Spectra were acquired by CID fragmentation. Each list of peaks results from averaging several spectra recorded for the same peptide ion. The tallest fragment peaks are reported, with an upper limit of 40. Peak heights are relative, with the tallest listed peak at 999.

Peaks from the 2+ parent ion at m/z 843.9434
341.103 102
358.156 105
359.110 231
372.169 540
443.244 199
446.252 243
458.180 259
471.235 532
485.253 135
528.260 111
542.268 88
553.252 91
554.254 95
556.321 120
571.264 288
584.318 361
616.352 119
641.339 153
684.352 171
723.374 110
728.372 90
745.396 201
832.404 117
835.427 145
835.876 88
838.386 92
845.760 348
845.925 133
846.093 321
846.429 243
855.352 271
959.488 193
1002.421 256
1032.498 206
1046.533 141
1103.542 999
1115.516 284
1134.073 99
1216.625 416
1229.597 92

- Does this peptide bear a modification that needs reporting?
  The answer is no.

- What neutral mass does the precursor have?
  1685.872 Da, obtained as 2 × (m/z − 1.00728).

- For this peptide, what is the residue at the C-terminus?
  It is lysine (K).

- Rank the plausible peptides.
  LEEVLGSDVEAVADLK
Probability correct: 0.99
Not ruled out: none in contention

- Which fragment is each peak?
  1103.542: y11, 372.169: b3, 471.235: b4, 1216.625: y12, 584.318: b5, 446.252: y4, 745.396: y7, 443.244: a4, 959.488: y9, 641.339: b6, 835.427: precursor-NH3++, 1046.533: y10, 556.321: a5, 616.352: y6, 358.156: int. EEV, 728.372: b7

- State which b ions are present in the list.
  b3, b4, b5, b6 and b7.

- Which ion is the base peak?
  m/z 1103.542 = y11; the last 11 residues (GSDVEAVADLK), charge 1+.

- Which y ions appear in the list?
  y4, y6, y7, y9, y10, y11 and y12.